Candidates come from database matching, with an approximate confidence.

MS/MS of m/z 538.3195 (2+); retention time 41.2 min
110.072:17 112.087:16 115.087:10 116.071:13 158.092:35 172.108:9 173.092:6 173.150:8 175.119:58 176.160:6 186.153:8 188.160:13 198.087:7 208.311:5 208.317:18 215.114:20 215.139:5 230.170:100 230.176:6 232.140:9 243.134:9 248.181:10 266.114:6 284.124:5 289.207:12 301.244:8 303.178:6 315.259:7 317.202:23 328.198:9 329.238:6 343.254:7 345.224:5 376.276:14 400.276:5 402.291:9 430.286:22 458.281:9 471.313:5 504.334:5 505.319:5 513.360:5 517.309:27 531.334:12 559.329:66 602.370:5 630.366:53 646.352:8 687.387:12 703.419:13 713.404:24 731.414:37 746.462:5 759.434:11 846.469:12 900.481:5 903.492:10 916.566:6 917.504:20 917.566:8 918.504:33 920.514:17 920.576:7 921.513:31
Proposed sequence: [TMT6plex]-SLEATLGR 0.99
PTMs: a TMT 6/10/11-plex tag on the N-terminus
Chemical formula: C43[13C]4H83N12[15N]O15
Calculated monoisotopic mass: 1074.6236 Da
Precursor mass error: +0.8 ppm
Bonds covered: 7 of 7
From protein: Small ribosomal subunit protein mS31 (MRPS31, Q92665)
Observed mass: 1074.624 Da
Peak identities:
| m/z | ion |
|---|---|
| 112.087 | imm. R-NH3 |
| 158.092 | y1-NH3 |
| 173.092 | internal AT |
| 175.119 | y1 |
| 215.114 | y2-NH3 |
| 215.139 | internal TL |
| 230.170 | cleaved tag |
| 232.140 | y2 |
| 243.134 | internal LE |
| 289.207 | a1 |
| 317.202 | b1 |
| 328.198 | y3-NH3 |
| 345.224 | y3 |
| 402.291 | a2 |
| 430.286 | b2 |
| 517.309 | y5 |
| 531.334 | a3 |
| 559.329 | b3 |
| 602.370 | a4 |
| 630.366 | b4 |
| 646.352 | y6 |
| 703.419 | a5 |
| 713.404 | b5-H2O |
| 731.414 | b5 |
| 759.434 | y7 |

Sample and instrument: The biological material was derived from Homo sapiens. Sample details: run type: fraction series; material: cells; fraction: 4. enzyme=trypsin. MS2 spectra: HCD, acquired on Q Exactive HF.